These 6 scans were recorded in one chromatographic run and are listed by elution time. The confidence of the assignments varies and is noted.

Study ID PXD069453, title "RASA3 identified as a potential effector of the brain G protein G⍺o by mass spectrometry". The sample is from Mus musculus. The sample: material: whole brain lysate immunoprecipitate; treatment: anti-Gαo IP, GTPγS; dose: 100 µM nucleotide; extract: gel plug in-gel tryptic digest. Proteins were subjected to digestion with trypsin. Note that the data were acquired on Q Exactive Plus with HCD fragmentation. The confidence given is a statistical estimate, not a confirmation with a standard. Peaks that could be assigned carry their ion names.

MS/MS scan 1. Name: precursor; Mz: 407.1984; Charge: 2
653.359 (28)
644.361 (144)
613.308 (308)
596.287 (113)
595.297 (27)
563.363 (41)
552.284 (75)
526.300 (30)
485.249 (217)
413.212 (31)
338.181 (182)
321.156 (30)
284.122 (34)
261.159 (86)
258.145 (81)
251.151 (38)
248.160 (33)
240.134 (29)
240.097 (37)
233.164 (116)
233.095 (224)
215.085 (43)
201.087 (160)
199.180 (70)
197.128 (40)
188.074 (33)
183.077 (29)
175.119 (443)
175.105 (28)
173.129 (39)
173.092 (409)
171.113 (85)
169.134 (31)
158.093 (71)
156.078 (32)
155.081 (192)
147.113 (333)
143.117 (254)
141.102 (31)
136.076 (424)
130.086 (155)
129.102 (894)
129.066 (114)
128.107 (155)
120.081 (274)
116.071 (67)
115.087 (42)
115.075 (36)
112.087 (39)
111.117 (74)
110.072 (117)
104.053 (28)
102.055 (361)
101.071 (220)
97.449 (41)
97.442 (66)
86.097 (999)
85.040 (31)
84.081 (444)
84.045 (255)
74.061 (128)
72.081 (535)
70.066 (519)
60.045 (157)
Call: unidentified

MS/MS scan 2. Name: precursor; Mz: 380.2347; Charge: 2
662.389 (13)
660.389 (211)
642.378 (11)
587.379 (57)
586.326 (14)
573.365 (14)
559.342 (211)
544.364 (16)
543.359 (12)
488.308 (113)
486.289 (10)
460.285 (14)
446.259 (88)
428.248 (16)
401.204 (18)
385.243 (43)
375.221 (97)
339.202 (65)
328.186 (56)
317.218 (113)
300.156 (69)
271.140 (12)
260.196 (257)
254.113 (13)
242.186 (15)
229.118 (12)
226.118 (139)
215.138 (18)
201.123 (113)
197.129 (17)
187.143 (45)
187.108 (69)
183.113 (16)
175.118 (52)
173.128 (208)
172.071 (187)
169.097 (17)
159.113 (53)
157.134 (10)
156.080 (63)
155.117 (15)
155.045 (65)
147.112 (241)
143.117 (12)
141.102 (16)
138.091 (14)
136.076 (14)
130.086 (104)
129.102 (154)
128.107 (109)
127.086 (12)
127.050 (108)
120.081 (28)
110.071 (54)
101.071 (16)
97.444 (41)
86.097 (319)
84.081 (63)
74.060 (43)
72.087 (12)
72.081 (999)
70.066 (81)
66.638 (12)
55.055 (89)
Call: not identified

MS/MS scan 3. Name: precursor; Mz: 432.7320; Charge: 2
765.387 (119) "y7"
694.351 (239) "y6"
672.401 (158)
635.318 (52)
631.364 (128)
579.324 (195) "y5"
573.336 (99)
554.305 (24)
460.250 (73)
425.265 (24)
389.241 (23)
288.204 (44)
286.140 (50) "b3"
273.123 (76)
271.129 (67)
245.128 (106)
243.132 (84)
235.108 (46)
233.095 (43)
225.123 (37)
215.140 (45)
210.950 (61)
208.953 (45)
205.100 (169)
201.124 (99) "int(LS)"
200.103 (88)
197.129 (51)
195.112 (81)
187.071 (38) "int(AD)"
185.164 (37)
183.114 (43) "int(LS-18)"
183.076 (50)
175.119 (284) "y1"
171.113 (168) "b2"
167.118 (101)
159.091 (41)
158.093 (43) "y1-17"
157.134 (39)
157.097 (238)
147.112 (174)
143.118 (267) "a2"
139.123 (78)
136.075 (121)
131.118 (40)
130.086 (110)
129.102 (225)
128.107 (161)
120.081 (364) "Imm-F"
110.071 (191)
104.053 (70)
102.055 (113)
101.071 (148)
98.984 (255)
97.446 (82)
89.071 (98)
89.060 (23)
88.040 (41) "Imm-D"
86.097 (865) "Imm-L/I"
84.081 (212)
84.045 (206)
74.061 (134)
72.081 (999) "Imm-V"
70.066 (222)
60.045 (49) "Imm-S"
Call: VADFGLSR (confidence 0.50); other (confidence 0.50)

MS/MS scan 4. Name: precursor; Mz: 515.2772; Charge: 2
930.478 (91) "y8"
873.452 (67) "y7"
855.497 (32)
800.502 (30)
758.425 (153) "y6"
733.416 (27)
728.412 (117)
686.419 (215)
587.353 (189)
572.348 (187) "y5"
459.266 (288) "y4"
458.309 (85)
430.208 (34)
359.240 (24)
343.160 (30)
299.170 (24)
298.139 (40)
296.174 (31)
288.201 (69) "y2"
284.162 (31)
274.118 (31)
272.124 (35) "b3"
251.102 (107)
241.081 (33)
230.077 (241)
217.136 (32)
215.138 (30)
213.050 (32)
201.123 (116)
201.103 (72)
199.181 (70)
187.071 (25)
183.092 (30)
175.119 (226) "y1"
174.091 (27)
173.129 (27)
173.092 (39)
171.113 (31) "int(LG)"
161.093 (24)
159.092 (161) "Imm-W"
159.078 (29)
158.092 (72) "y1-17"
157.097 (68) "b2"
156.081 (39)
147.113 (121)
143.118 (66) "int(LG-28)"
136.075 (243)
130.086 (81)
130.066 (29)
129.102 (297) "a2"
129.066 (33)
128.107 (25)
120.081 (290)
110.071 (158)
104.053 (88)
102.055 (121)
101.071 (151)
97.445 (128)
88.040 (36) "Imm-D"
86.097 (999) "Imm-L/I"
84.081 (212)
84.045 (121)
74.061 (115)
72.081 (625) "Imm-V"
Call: VGDWLGNIR (confidence 0.99)
Backbone bonds with an ion: 7 of 8

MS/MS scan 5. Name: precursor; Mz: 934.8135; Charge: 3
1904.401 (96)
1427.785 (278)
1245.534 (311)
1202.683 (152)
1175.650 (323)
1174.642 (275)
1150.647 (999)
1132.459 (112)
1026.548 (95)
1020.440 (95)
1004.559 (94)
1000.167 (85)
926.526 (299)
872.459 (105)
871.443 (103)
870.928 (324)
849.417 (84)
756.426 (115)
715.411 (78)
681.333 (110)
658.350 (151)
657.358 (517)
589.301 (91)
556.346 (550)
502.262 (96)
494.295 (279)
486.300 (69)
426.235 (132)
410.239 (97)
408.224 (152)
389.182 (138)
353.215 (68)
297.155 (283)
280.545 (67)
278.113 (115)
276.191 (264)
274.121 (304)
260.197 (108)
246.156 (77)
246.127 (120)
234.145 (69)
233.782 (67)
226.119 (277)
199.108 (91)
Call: none found

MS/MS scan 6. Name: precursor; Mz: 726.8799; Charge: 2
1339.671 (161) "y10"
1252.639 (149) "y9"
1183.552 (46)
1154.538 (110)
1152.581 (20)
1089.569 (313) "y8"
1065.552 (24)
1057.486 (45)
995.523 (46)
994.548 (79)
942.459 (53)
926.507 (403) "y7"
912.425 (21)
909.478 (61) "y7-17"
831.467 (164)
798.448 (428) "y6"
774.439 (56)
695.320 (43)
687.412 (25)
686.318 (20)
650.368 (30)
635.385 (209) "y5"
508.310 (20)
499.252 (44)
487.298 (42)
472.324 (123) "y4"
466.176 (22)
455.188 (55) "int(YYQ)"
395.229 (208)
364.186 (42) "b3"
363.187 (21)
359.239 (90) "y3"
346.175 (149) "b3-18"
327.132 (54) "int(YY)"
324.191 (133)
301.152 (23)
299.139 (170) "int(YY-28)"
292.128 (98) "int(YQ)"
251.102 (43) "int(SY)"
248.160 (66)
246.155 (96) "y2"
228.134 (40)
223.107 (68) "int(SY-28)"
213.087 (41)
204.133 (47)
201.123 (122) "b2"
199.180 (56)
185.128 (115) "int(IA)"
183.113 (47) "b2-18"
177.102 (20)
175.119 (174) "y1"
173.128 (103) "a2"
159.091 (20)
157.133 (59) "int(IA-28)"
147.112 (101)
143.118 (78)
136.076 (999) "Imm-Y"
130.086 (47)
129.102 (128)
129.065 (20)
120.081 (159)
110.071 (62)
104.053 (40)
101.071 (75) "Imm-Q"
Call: ISYYQYYLIAR (confidence 0.99)
Backbone bonds with an ion: 10 of 10
Another precursor seems to contribute: KHEALMSDLSAYGSSIQALR (3+, m/z 726.37): y4 = 487.298, y6 = 687.412, y8 = 831.467, b8 = 912.425